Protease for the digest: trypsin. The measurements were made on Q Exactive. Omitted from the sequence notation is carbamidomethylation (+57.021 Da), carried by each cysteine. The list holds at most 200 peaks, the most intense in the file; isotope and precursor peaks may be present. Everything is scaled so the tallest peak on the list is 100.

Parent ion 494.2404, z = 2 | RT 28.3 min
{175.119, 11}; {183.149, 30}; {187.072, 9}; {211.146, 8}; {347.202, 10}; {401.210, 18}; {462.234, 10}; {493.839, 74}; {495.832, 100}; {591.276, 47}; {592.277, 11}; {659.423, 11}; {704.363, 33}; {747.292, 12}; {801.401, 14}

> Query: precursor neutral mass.
986.466 Da, obtained as 2 × (m/z − 1.00728).

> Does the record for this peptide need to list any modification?
No.

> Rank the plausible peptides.
GEPLEDTAR
Match confidence: 99%

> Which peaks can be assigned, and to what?
  175.12 y1
  183.15 PL-CO internal
  187.07 b2
  211.15 PL internal
  347.20 y3
  401.21 y7++
  462.23 y4
  591.28 y5
  592.28 y5 13C
  704.36 y6
  801.40 y7